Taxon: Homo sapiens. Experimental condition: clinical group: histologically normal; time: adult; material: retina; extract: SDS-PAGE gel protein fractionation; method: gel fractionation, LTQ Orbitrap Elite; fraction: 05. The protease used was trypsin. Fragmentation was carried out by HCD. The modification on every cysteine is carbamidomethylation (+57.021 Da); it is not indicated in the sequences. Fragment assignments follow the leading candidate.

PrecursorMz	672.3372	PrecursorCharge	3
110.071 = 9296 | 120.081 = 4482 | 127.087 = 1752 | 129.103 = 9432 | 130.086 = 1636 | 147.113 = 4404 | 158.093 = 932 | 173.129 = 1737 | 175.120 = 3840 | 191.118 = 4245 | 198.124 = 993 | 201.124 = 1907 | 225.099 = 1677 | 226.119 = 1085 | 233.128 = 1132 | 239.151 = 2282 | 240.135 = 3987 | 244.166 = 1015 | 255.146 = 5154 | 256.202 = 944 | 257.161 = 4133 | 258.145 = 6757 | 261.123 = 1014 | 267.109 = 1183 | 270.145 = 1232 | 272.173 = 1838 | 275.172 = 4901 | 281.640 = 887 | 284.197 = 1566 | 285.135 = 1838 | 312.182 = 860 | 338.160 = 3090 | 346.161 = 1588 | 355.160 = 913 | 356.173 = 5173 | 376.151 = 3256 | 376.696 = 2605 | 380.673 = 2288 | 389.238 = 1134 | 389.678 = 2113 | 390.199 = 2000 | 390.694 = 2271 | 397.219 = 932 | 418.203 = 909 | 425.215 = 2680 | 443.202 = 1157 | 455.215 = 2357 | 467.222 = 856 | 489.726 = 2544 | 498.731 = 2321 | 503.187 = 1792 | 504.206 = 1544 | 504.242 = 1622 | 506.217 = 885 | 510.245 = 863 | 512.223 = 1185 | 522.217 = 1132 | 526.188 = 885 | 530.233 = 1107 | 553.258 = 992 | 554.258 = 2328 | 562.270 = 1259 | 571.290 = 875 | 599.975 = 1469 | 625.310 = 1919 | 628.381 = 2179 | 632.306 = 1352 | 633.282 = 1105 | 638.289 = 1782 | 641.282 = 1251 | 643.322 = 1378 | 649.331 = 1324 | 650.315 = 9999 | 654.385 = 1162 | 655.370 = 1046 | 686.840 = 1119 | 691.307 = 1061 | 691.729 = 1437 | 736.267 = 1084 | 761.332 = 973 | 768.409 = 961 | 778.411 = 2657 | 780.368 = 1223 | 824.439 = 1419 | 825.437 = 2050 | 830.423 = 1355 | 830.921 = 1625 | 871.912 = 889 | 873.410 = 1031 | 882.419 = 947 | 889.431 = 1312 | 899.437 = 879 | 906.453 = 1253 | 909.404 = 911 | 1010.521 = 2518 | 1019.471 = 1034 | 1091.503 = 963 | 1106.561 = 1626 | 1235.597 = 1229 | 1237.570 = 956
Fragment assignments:
147.11 y1 +K
275.17 y2 +Q
390.20 y3 +N(deam)
553.26 y4 +Y
650.32 y5 +P
778.41 y6 +K
686.84 y11++
830.42 y14++ +SSL
356.17 b3 +AFH
443.20 b4 +S
530.23 b5 +S
643.32 b6 +L
390.69 b7++ +H
455.22 b8++ +E
498.73 b9++ +S
129.10 y1-H2O
130.09 y1-NH3
257.16 y2-H2O
258.15 y2-NH3
633.28 y5-NH3
338.16 b3-H2O
512.22 b5-H2O
625.31 b6-H2O
489.73 b9-H2O++
191.12 a2
173.13 int(SL-CO)
201.12 int(SL)
225.10 int(HS)
233.13 int(PY-CO)
261.12 int(PY)
267.11 int(HE)
285.14 int(FH)
376.15 int(PYN(deam))
425.22 int(HSSL)
504.21 int(PYN(deam)Q)
110.07 immonium H
120.08 immonium F
830.92 y14++ isotope
Possible sequences:
1. AFHSSLHESIQKPYN(deam)QK (very strong, 99%)
Mods: deamidation on N15 | Molecular formula: C90H135N25O28 | Calculated monoisotopic mass: 2013.9908 Da | Precursor mass error: -0.5 ppm | Source protein: Plasma membrane calcium-transporting ATPase 4 (ATP2B4, P23634) | Residues: 1145-1161 | Organism: Homo sapiens